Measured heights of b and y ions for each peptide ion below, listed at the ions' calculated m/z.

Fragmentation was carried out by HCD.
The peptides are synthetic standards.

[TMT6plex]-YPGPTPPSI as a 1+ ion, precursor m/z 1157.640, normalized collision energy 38
219.134 [40] [y2]
316.187 [240] [y3]
393.234 [509] [b1]
413.239 [999] [y4]
490.286 [60] [b2]
514.287 [10] [y5]
547.308 [160] [b3]
611.340 [10] [y6]
644.361 [20] [b4]
668.361 [20] [y7]
745.408 [90] [b5]
765.414 [90] [y8]

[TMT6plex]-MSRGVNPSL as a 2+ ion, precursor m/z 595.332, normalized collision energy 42
132.102 [157] [y1]
219.134 [557] [y2]
316.187 [928] [y3]
331.186 [271] [b4^2]
361.211 [357] [b1]
380.720 [86] [b5^2]
415.230 [171] [y8^2]
430.230 [157] [y4]
437.742 [999] [b6^2]
448.243 [185] [b2]
486.268 [414] [b7^2]
529.784 [457] [b8^2]
586.320 [214] [y6]
661.365 [143] [b4]
742.421 [128] [y7]
760.434 [171] [b5]
829.453 [428] [y8]
874.477 [657] [b6]

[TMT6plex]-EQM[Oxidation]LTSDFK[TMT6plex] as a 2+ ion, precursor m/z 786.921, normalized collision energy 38
359.213 [589] [b1]
376.276 [310] [y1]
487.271 [440] [b2]
523.344 [999] [y2]
634.307 [70] [b3]
638.371 [150] [y3]
725.403 [300] [y4]
747.391 [30] [b4]
826.451 [210] [y5]
848.439 [20] [b5]
939.535 [100] [y6]
1050.497 [30] [b7]

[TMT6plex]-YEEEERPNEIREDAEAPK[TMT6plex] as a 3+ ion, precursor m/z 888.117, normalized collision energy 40
237.168 [40] [y2^2]
376.276 [450] [y1]
393.234 [240] [b1]
473.328 [999] [y2]
522.276 [330] [b2]
544.366 [310] [y3]
629.354 [240] [y9^2]
638.804 [40] [b8^2]
651.319 [320] [b3]
673.408 [90] [y4]
703.325 [90] [b9^2]
744.445 [300] [y5]
780.361 [380] [b4]
799.423 [150] [y12^2]
859.472 [100] [y6]
902.439 [60] [b12^2]
909.404 [270] [b5]
959.953 [280] [b13^2]
988.515 [110] [y7]
1059.993 [120] [b15^2]
1065.505 [110] [b6]
1405.643 [120] [b9]
1597.838 [100] [y12]

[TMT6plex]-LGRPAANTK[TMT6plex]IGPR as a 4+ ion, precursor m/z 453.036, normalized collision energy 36
175.119 [220] [y1]
272.172 [50] [y2]
278.692 [999] [b3^2]
327.218 [20] [b4^2]
329.193 [140] [y3]
343.254 [140] [b1]
362.737 [20] [b5^2]
398.256 [70] [b6^2]
400.276 [240] [b2]
418.589 [110] [y10^3]
442.277 [440] [y4]
450.795 [160] [y6^2]
455.277 [100] [b7^2]
456.622 [470] [b9^3]
489.630 [90] [y12^3]
494.317 [260] [b10^3]
505.801 [20] [b8^2]
507.816 [280] [y7^2]
513.324 [420] [b11^3]
543.335 [390] [y8^2]
545.675 [230] [b12^3]
578.854 [200] [y9^2]
627.380 [569] [y10^2]
684.430 [10] [b9^2]

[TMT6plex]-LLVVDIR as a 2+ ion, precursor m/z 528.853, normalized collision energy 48
175.119 [460] [y1]
288.203 [999] [y2]
343.254 [330] [b1]
403.230 [10] [y3]
456.338 [330] [b2]
555.407 [190] [b3]
601.367 [10] [y5]
654.475 [40] [b4]
714.451 [10] [y6]
769.502 [90] [b5]

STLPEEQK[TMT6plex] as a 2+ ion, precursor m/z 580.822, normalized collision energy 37
189.087 [200] [b2]
376.276 [559] [y1]
430.240 [989] [y5^2]
486.782 [110] [y6^2]
504.334 [539] [y2]
633.377 [899] [y3]
762.419 [539] [y4]
859.472 [999] [y5]
972.556 [30] [y6]

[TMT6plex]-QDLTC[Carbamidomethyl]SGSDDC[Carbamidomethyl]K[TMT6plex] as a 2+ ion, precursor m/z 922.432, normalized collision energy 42
358.229 [280] [b1]
376.276 [160] [y1]
473.256 [999] [b2]
536.306 [549] [y2]
586.340 [190] [b3]
651.333 [170] [y3]
687.387 [110] [b4]
766.360 [30] [y4]
847.418 [70] [b5]
853.392 [40] [y5]
910.414 [80] [y6]
934.450 [50] [b6]
991.472 [30] [b7]
997.446 [60] [y7]
1157.476 [50] [y8]
1193.531 [40] [b9]
1258.524 [30] [y9]
1308.557 [50] [b10]
1371.608 [20] [y10]

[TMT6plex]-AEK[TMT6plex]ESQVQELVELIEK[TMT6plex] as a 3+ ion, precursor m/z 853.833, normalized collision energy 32
301.207 [20] [b1]
376.276 [330] [y1]
430.250 [30] [b2]
458.779 [60] [b4^2]
502.295 [40] [b5^2]
505.318 [470] [y2]
566.324 [280] [b6^2]
615.858 [250] [b7^2]
618.402 [420] [y3]
665.395 [10] [y9^2]
679.888 [400] [b8^2]
731.486 [340] [y4]
744.409 [979] [b9^2]
800.951 [999] [b10^2]
850.485 [629] [b11^2]
860.529 [559] [y5]
915.006 [819] [b12^2]
916.550 [20] [b4]
959.597 [320] [y6]
971.549 [330] [b13^2]
1003.582 [20] [b5]
1028.091 [120] [b14^2]
1065.625 [20] [y14^2]
1072.682 [140] [y7]
1092.612 [90] [b15^2]
1130.146 [20] [y15^2]
1131.641 [40] [b6]
1230.709 [50] [b7]
1329.783 [60] [y9]
1358.768 [30] [b8]
1428.851 [20] [y10]
1487.811 [20] [b9]
1600.895 [20] [b10]

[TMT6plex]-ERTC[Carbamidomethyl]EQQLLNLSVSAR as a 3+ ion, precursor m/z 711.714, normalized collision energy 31
175.119 [666] [y1]
333.188 [78] [y3]
359.213 [157] [b1]
432.257 [78] [y4]
453.221 [392] [b5^2]
517.250 [215] [b6^2]
519.289 [450] [y5]
581.280 [979] [b7^2]
632.373 [294] [y6]
637.822 [999] [b8^2]
694.364 [646] [b9^2]
746.416 [803] [y7]
751.385 [646] [b10^2]
807.927 [392] [b11^2]
851.443 [313] [b12^2]
859.500 [823] [y8]
944.493 [196] [b14^2]
972.584 [353] [y9]
1100.642 [137] [y10]
1228.701 [157] [y11]

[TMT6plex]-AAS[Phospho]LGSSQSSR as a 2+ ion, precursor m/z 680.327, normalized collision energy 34
175.119 [999] [y1]
262.151 [150] [y2]
301.207 [829] [b1]
349.183 [170] [y3]
372.244 [709] [b2]
477.242 [150] [y4]
564.274 [170] [y5]
651.306 [170] [y6]
708.327 [589] [y7]
709.348 [180] [b5]
821.411 [829] [y8]